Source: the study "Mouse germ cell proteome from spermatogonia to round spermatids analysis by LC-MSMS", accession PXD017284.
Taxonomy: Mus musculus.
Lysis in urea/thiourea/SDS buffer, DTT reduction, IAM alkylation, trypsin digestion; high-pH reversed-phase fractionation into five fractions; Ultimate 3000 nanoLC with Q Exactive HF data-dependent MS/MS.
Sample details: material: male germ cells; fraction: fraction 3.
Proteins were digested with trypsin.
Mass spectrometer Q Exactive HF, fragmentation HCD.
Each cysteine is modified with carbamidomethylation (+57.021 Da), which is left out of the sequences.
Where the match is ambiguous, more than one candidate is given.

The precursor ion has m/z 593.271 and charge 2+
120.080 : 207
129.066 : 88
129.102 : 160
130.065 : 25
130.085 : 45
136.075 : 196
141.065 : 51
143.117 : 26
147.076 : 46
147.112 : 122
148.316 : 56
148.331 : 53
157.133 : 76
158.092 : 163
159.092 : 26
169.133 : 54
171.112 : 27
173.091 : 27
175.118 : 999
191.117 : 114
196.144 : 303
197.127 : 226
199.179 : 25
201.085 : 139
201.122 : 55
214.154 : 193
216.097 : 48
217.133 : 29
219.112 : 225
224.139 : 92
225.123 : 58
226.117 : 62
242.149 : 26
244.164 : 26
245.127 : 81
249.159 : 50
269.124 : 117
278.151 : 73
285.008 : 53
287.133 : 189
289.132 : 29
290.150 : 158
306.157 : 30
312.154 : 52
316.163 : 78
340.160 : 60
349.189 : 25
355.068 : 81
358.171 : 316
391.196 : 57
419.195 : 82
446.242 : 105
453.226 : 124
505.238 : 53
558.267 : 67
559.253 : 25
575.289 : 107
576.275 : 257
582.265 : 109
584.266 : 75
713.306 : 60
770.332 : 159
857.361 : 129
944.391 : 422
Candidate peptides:
1. QLSSGMEFMR, 99%
Molecular formula: C49H80N14O16S2
Theoretical neutral mass: 1184.5318 Da
Bond coverage: 8 of 9
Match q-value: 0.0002
Source protein: DNA mismatch repair protein Msh3 (Msh3, P13705)
Residues: 485-494
Fragment annotation: 120.080: Imm-F; 158.092: y1-NH3; 175.118: y1; 201.122: internal-LS; 214.154: a2; 224.139: b2-H2O; 225.123: b2-NH3; 242.149: b2; 289.132: y2-NH3; 306.157: y2; 312.154: b3-NH3; 453.226: y3; 582.265: y4; 584.266: precursor-H2O²⁺; 713.306: y5; 770.332: y6; 857.361: y7; 944.391: y8